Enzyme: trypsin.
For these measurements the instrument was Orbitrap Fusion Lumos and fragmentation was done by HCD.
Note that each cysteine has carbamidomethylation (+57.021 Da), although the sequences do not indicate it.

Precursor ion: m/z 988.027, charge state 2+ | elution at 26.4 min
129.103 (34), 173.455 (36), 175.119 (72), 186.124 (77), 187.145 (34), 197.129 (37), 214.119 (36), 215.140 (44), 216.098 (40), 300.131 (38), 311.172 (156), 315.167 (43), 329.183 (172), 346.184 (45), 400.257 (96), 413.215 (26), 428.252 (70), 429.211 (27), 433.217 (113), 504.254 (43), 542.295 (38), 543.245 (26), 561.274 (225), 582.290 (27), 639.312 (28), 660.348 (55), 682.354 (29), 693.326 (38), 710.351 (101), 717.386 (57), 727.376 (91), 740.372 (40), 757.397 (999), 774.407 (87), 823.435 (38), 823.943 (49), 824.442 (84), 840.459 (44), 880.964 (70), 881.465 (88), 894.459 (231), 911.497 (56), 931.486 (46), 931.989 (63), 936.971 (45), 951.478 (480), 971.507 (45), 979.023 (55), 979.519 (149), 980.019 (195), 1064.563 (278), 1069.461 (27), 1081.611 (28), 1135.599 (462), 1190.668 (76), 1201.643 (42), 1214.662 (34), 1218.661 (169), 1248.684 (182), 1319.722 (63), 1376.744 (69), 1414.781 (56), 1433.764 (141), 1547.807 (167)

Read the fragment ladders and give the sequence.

For precursor m/z 988.027 and charge 2+: neutral mass 1974.039 Da.

y series, read from the C-terminus, starting from water plus a proton (19.018):
y1 175.119: +156.101 = R
y3 346.184: +171.065 = a mass that would fit G + N
y4 433.217: +87.033 = S
y5 504.254: +71.037 = A
y6 561.274: +57.020 = G
y7 660.348: +99.074 = V
y8 757.397: +97.049 = P
y9 894.459: +137.062 = H
y10 951.478: +57.019 = G
y11 1064.563: +113.085 = L/I
y12 1135.599: +71.036 = A
y13 1248.684: +113.085 = L/I
y14 1319.722: +71.038 = A
y15 1376.744: +57.022 = G
y16 1433.764: +57.020 = G
y17 1547.807: +114.043 = N
Mass difference, last y ion to MH+: 427.24 = an unresolved gap

b fragments, read from the N-terminus, starting with one proton (1.007):
b2 215.140: +214.133 = a mass that would fit L/I + T
b3 329.183: +114.043 = N
b4 428.252: +99.069 = V
b5 542.295: +114.043 = N
b? 727.376: +185.081 = a mass that would fit A + N, or G + Q
b? 840.459: +113.083 = L/I
b? 911.497: +71.038 = A
b? 1081.611: +170.114 = a mass that would fit A + V, or G + L/I
b? 1218.661: +137.050 = H
b? 1414.781: +196.120 = a mass that would fit P + V

Reading, N- to C-terminus: [214.133]NVNGGALALGHPVGAS[171.065]R (unresolved stretches are given as masses). Each L may be isoleucine.

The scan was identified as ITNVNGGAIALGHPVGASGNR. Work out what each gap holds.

Gap 214.133 -> IT (214.132)
Gap 171.065 -> GN (171.064)
Calculated mass 1974.040 Da; observed 1974.039 Da.

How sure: 0.99
Ions assigned:
- 175.119: y1
- 186.124: internal-NV-CO
- 187.145: a2
- 197.129: b2-H2O
- 214.119: internal-NV
- 215.140: b2
- 216.098: internal-TN
- 300.131: internal-NGGA
- 311.172: b3-H2O
- 315.167: internal-TNV
- 329.183: b3
- 346.184: y3
- 400.257: a4
- 428.252: b4
- 429.211: internal-TNVN
- 433.217: y4
- 504.254: y5
- 542.295: b5
- 561.274: y6
- 582.290: b6-NH3
- 639.312: b7-NH3
- 660.348: y7
- 710.351: b8-NH3
- 717.386: y16^2+
- 727.376: b8
- 740.372: y8-NH3
- 757.397: y8
- 774.407: y17^2+
- 823.435: b9-NH3
- 823.943: y18^2+
- 824.442: y18^2+ isotope
- 840.459: b9
- 880.964: y19^2+
- 881.465: y19^2+ isotope
- 894.459: y9
- 911.497: b10
- 931.486: y20^2+
- 931.989: y20^2+ isotope
- 951.478: y10
- 979.023: parent-H2O^2+
- 979.519: parent-NH3^2+
- 980.019: parent-NH3^2+ isotope
- 1064.563: y11
- 1081.611: b12
- 1135.599: y12
- 1190.668: a13
- 1201.643: b13-NH3
- 1218.661: b13
- 1248.684: y13
- 1319.722: y14
- 1376.744: y15
- 1414.781: b15
- 1433.764: y16
- 1547.807: y17